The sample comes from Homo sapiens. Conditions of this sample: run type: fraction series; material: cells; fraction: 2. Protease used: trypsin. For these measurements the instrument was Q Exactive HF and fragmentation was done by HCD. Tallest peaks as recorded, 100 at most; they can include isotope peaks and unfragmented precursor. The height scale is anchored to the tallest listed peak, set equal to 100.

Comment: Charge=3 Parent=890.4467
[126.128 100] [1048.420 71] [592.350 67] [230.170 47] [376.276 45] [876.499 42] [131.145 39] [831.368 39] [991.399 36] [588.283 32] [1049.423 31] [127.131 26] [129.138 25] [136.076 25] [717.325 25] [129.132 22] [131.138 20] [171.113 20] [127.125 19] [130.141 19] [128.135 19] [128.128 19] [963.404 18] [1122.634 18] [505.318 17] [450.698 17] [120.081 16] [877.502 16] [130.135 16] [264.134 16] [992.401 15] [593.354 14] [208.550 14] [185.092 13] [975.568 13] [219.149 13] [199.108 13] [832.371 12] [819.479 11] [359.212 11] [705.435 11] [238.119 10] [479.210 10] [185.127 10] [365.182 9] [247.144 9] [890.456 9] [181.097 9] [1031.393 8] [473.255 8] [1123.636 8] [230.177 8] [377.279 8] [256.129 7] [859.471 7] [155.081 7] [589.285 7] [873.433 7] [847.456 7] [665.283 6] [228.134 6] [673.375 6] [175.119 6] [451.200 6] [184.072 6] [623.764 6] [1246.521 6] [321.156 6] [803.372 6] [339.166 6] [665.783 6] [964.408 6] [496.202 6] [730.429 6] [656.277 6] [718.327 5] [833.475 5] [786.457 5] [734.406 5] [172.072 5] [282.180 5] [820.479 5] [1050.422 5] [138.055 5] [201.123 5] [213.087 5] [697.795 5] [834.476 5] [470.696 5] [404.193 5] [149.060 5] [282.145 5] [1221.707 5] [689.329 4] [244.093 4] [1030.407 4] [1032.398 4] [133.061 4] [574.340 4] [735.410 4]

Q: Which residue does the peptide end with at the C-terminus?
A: K = lysine.

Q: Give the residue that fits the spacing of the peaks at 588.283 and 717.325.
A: The separation is 129.042, consistent with glutamate (E) at residue mass 129.043.

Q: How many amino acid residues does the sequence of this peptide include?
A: Number of residues: 20.

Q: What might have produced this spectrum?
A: [TMT6plex]-ENDENC[Carbamidomethyl]GPTTTVFVGNISEK[TMT6plex] (prob. 99%)

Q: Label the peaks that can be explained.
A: F immonium (120.081) | reporter (126.128) | reporter (127.125) | reporter (127.131) | reporter (128.128) | reporter (128.135) | reporter (129.132) | reporter (129.138) | reporter (130.135) | reporter (130.141) | reporter (131.138) | reporter (131.145) | int. GP (155.081) | int. PT-CO (171.113) | int. GN (172.072) | int. PT-H2O (181.097) | int. PT (199.108) | int. TV (201.123) | int. VF-CO (219.149) | int. NI (228.134) | tag ion (230.170) | int. GPT-H2O (238.119) | int. EN (244.093) | int. VF (247.144) | int. GPT (256.129) | b1 (359.212) | y1 (376.276) | y1 M+1 (377.279) | b2 (473.255) | y2 (505.318) | y3-H2O (574.340) | b3 (588.283) | b3 M+1 (589.285) | y3 (592.350) | y3 M+1 (593.354) | a4 (689.329) | y4 (705.435) | b4 (717.325) | b4 M+1 (718.327) | a5 (803.372) | y5 (819.479) | y5 M+1 (820.479) | b5 (831.368) | b5 M+1 (832.371) | y6-NH3 (859.471) | y6 (876.499) | y6 M+1 (877.502) | a6 (963.404) | a6 M+1 (964.408) | y7 (975.568) | b6 (991.399) | b6 M+1 (992.401) | b7-H2O (1030.407) | b7-NH3 (1031.393) | b7-NH3 M+1 (1032.398) | b7 (1048.420) | b7 M+1 (1049.423) | b7 M+2 (1050.422) | y8 (1122.634) | y8 M+1 (1123.636) | y9 (1221.707) | b9 (1246.521)

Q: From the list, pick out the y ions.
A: y1, y2, y3, y4, y5, y6, y7, y8 and y9.

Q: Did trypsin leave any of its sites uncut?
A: No, none.